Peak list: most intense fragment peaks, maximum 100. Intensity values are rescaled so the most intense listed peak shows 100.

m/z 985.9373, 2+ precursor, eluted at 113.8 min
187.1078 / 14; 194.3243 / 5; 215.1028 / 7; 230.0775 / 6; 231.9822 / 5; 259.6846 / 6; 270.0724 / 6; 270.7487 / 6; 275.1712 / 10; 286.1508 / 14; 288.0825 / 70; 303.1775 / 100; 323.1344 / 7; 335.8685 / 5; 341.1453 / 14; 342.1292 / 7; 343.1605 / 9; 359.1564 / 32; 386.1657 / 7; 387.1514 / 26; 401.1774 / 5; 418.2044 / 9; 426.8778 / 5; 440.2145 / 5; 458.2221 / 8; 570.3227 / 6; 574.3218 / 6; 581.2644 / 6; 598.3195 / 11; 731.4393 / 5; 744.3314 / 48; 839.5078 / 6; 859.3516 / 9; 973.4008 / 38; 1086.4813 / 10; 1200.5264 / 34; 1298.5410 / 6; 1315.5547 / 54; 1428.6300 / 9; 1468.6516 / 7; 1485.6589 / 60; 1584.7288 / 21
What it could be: {"GDDVVGIDNINDYYDQR": "99%"}
Elemental formula: C83H123N23O33
Mass error: -2.7 ppm
Cleavages seen: 13 of 16
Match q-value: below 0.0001
Taxon: Chlorobaculum tepidum
Observed mass: 1969.860 Da
Residues whose order the peaks leave open: G1-D3, Q16-R17
Ion assignments: y2 at 303.1775; y3 at 418.2044; y4 at 581.2644; y5 at 744.3314; y6 at 859.3516; y7 at 973.4008; y8 at 1086.4813; y9 at 1200.5264; y10 at 1315.5547; y11 at 1428.6300; y12 at 1485.6589; y13 at 1584.7288; b3 at 288.0825; b4 at 387.1514; y2-NH3 at 286.1508; y3-NH3 at 401.1774; b3-H2O at 270.0724; a4 at 359.1564; int. DV-CO at 187.1078; int. DV at 215.1028; int. DN at 230.0775; int. IDN at 343.1605

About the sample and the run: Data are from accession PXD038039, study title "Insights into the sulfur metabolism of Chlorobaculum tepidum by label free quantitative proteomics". The sample analysed here came from Chlorobaculum tepidum TLS. The protease here was trypsin. For these spectra the fragmentation method was HCD.